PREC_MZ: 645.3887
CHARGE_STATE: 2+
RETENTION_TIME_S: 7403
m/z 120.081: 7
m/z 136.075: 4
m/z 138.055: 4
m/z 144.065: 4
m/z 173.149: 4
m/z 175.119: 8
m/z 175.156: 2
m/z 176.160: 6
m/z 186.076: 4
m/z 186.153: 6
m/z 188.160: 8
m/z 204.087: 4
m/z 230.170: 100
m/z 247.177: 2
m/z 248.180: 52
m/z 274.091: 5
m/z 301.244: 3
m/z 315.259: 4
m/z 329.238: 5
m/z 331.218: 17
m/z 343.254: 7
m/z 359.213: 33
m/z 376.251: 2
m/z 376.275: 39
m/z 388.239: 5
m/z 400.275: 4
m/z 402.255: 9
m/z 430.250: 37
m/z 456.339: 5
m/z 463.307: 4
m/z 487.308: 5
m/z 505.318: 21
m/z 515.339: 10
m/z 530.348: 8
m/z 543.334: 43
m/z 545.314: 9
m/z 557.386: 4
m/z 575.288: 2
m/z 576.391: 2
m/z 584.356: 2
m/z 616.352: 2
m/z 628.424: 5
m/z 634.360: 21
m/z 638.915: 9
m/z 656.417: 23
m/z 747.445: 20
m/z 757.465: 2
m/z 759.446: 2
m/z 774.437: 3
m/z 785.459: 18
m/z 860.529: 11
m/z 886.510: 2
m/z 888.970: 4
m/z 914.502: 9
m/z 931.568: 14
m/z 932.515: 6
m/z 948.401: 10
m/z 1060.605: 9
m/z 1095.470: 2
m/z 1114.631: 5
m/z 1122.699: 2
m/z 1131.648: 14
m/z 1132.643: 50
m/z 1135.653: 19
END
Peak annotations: 230.170 = whole tag; 331.218 = a1; 359.213 = b1; 376.275 = y1; 402.255 = a2; 430.250 = b2; 487.308 = y2-18; 505.318 = y2; 515.339 = a3; 543.334 = b3; 616.352 = y3-18; 628.424 = a4; 634.360 = y3; 656.417 = b4; 747.445 = y4; 757.465 = a5; 785.459 = b5; 860.529 = y5; 886.510 = a6; 914.502 = b6; 931.568 = y6
Proposed peptide: (tmt)-EALLEEK(tmt) - 99%
Mods: a TMT 6/10/11-plex tag on the N-terminus and a TMT 6/10/11-plex tag on K7
Chemical formula: C52[13C]8H102N10[15N]2O18
Calculated mass: 1288.7644 Da
Precursor error: -1.2 ppm
Share of listed intensity explained: 58%
Protein: BAR/IMD domain-containing adapter protein 2-like 1 (BAIAP2L1, Q9UHR4)
Protein positions: 184-190
Protein's organism: Homo sapiens
Measured neutral mass: 1288.763 Da

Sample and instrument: Sample: Homo sapiens. Digestion of the proteins employed trypsin. Peptides were fragmented with HCD and the spectra were recorded on Q Exactive.